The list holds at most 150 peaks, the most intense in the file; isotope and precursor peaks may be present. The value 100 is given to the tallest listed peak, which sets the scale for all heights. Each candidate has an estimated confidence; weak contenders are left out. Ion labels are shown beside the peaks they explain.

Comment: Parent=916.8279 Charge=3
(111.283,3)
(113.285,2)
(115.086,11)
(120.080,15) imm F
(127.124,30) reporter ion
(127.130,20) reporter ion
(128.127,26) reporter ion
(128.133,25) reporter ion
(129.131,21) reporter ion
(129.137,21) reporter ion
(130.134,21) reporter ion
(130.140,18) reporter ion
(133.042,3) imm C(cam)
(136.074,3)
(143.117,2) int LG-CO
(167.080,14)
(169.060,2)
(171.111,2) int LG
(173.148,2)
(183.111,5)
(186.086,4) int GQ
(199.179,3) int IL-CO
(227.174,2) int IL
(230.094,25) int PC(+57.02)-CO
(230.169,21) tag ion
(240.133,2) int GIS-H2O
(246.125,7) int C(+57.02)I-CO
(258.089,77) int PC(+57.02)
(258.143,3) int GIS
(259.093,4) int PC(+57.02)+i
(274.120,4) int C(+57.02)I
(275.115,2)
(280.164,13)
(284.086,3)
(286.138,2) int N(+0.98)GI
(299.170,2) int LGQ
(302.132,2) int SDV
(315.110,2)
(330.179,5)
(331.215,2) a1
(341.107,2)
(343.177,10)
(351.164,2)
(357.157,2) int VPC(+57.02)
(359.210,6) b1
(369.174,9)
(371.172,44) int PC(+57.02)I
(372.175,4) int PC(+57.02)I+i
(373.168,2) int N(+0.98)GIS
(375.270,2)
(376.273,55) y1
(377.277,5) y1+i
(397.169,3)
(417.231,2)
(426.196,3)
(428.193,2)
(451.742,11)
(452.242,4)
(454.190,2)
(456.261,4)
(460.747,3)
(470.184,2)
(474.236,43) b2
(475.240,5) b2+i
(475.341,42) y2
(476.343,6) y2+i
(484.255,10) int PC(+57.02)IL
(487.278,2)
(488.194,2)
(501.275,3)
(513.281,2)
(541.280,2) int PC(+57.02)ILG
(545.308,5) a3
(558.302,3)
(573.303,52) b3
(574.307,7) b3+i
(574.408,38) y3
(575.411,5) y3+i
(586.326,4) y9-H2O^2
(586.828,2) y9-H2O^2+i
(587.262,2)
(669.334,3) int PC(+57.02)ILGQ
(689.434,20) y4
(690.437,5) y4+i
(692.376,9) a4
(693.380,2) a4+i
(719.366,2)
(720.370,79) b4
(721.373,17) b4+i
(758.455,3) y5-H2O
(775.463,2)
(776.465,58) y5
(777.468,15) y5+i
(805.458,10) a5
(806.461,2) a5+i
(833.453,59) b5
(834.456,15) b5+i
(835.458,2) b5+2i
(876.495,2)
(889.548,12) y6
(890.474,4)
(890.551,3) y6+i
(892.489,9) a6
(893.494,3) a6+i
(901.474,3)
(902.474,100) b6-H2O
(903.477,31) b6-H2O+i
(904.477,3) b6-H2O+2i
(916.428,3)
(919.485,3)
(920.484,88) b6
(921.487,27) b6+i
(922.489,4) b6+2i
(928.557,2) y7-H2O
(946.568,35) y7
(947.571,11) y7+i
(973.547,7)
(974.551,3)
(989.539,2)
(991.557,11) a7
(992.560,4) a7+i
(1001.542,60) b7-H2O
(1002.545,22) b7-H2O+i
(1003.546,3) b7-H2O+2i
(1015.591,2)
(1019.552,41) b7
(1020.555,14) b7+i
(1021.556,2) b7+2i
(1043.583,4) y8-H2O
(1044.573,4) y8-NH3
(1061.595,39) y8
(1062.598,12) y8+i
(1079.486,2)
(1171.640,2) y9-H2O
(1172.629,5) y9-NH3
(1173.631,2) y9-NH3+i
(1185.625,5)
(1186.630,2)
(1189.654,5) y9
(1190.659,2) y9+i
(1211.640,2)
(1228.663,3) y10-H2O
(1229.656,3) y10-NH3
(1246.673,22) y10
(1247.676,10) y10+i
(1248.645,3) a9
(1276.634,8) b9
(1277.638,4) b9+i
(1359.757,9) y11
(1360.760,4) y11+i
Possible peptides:
#1 (+229.16)-EDVFLSVPC(+57.02)ILGQN(+0.98)GISDVVK(+229.16) (confident, 99%)
Modifications: a TMT 6/10/11-plex tag on the N-terminus, carbamidomethylation on C9, deamidation on N14 and a TMT 6/10/11-plex tag on K21; Monoisotopic mass: 2747.4821 Da; Mass error: -7.4 ppm; Explained intensity: 90%; Observed mass: 2747.462 Da; Order not shown by the fragments: P8-C9

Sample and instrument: The protein sample was treated with trypsin for digestion. MS2 fragmentation method: HCD.